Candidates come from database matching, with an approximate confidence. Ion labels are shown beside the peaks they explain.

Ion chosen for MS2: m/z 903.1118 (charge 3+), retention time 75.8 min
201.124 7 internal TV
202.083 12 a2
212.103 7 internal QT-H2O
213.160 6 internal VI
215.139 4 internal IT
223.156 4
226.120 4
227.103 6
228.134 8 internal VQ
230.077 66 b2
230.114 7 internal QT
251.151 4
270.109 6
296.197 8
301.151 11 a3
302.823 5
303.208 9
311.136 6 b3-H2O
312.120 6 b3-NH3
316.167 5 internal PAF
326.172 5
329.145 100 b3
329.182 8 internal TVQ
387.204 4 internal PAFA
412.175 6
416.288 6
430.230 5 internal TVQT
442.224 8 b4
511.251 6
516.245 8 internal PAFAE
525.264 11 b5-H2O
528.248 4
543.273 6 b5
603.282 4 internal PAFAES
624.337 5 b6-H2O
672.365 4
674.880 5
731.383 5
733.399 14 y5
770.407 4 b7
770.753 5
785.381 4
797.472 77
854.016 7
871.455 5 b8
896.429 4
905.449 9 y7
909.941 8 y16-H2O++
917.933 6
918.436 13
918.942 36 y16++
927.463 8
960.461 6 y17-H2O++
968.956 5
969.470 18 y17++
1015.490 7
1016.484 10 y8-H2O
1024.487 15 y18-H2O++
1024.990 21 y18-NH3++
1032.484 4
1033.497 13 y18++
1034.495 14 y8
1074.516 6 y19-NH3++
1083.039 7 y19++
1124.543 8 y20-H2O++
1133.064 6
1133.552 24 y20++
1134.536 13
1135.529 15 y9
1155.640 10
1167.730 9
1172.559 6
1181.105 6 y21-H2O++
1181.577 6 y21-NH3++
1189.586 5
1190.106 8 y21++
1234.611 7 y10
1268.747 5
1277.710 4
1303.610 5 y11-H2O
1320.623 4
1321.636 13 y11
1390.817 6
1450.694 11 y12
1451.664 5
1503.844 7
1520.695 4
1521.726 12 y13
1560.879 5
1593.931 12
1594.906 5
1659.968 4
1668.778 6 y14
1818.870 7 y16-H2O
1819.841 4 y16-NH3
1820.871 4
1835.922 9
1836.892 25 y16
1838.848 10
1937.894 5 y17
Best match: NDVITVQTPAFAESVTEGDVRW[+15.9949]EK
Posterior probability: 70%
Neutral mass: 2706.314 Da

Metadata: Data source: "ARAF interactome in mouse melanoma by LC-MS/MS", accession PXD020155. Species of origin: Mus musculus. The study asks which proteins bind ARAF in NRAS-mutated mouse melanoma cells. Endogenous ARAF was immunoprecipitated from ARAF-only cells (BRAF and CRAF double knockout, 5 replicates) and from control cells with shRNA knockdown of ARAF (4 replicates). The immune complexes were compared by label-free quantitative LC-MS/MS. Sample conditions: strain: NRAS-mutated mouse melanoma cells; material: cultured melanoma cells; medium: HAM F-12 with 10% fetal bovine serum; extract: anti-ARAF immunoprecipitation, on-bead tryptic digest. Peptides were produced with trypsin as the protease. Instrument = Q Exactive HF-X; fragmentation = HCD.